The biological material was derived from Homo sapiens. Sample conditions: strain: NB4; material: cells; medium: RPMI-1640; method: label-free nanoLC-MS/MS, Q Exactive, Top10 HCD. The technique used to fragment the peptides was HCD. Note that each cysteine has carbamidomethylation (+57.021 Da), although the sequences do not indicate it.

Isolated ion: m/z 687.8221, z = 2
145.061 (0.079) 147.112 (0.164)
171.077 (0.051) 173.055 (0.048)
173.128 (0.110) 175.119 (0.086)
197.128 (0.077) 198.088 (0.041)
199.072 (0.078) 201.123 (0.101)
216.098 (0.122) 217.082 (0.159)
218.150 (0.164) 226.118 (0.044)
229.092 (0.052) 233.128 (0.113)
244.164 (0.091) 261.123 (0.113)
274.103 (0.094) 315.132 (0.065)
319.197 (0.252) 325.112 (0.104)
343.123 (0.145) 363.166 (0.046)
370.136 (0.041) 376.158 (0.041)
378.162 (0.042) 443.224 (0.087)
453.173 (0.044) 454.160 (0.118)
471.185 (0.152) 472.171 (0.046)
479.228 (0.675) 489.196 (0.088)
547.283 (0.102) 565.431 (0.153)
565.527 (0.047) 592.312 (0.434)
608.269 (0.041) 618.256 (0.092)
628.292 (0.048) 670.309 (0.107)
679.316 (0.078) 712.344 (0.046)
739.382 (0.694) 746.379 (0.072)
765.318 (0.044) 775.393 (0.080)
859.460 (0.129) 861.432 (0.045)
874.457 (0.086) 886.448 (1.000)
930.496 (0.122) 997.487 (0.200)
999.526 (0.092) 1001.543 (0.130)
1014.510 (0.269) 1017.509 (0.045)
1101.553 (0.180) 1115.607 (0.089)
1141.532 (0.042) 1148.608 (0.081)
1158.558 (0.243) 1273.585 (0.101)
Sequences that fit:
1. TN(deam)GSQFFICTAK - 99%
Modified residues: deamidation on N2
Calculated mass: 1373.6286 Da
Intensity explained: 65%
Backbone bonds with an ion: 11 of 11
Neutral mass: 1373.630 Da
Order not fixed by the main ion series: none
Peak identities: y1 at 147.112 | y2 at 218.150 | y3 at 319.197 | y4 at 479.228 | y5 at 592.312 | y6 at 739.382 | y7 at 886.448 | y8 at 1014.510 | y10 at 1158.558 | y11 at 1273.585 | b2 at 217.082 | b3 at 274.103 | b5 at 489.196 | y2-17 at 201.123 | y8-17 at 997.487 | y10-17 at 1141.532 | y11-18(2+) at 628.292 | b2-18 at 199.072 | b4-18 at 343.123 | b5-18 at 471.185 | b5-17 at 472.171 | b6-18 at 618.256 | b7-18 at 765.318 | GS internal at 145.061 | N(deam)G internal at 173.055 | SQ-18 internal at 198.088 | SQ internal at 216.098 | SQF internal at 363.166